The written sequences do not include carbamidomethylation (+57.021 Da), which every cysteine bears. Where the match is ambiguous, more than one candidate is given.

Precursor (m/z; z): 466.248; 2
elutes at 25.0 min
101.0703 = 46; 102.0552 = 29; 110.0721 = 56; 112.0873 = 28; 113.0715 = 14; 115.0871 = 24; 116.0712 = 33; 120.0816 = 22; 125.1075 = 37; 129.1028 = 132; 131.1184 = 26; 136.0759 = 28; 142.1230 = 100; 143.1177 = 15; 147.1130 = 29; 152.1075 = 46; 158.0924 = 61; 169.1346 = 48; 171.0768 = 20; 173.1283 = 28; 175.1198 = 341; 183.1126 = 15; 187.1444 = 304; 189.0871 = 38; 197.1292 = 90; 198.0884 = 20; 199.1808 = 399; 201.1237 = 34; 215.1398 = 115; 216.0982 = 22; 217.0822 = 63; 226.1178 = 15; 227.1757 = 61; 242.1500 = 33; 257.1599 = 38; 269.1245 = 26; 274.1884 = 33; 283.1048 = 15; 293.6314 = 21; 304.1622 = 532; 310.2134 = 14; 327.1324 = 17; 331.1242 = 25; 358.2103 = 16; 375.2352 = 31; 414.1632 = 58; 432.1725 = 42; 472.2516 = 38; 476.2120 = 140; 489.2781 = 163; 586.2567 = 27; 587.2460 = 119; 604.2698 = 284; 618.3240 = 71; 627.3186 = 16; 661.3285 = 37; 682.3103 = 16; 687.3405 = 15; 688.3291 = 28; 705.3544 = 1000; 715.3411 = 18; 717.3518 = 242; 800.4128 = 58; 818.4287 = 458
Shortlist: {"LTIQGDER": "high, 99%"}
Calculated mass: 930.4771 Da; Intensity explained: 40%; Bond coverage: 5 of 7; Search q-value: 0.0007
Explained peaks:
mz,ion
175.1198,y1
304.1622,y2
476.2120,y4
604.2698,y5
717.3518,y6
215.1398,b2
158.0924,y1-NH3
586.2567,y5-H2O
587.2460,y5-NH3
293.6314,y5-H2O++
197.1292,b2-H2O
310.2134,b3-H2O
187.1444,a2
101.0703,immonium Q
102.0552,immonium E
112.0873,immonium R-NH3
Apparently also in the isolation window: ILSENTVR [z=2] - b2 227.1757, y2 274.1884, y3 375.2352, y4 489.2781, y5 618.3240, y6 705.3544

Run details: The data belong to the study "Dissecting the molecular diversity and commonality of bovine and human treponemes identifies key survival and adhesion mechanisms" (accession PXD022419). The sample: material: cell pellet. Enzyme used for proteolysis: trypsin. Instrument | Q Exactive.